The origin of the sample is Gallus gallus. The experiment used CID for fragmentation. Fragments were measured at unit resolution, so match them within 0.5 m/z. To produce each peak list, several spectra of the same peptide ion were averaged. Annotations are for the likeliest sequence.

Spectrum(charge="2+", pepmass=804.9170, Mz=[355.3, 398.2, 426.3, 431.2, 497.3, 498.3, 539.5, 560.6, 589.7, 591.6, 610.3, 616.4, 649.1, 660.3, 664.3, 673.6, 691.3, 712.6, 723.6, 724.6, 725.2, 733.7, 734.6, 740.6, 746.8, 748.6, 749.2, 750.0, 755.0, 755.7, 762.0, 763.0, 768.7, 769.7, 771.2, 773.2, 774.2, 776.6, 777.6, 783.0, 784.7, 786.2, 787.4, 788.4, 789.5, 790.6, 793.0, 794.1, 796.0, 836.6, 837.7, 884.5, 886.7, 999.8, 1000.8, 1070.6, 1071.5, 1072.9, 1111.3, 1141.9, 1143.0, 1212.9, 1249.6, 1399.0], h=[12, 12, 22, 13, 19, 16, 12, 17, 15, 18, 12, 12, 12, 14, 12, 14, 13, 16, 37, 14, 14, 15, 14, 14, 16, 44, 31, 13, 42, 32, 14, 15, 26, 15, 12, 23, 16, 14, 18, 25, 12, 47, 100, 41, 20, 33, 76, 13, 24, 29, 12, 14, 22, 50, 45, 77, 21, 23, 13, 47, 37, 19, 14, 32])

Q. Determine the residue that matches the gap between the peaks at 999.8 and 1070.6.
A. Between the peaks lies a gap of 70.8, matching alanine (A), for which the residue mass is 71.0.

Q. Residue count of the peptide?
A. Peptide length = 15 residues.

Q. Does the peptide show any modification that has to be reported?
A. No.

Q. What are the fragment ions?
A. 1070.6 is y9, 999.8 is y8, 1141.9 is y10, 748.6 is y14++, 1143.0 is y10 iso1, 723.6 is y6, 1399.0 is y13, 836.6 is y7, 796.0 is prec-H2O++, 886.7 is b9, 1071.5 is y9 iso1, 1212.9 is y11, 560.6 is y5, 724.6 is y6 iso1, 539.5 is b6, 837.7 is y7 iso1

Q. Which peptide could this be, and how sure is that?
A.
  IPDAAAAYIYEAVNK, 0.99

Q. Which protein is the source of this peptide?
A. Apovitellenin-1 (P02659), residues 38 to 52.

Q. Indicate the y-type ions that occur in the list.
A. y5, y6, y7, y8, y9, y10, y11, y13 and y14.

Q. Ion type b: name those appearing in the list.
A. b6 and b9.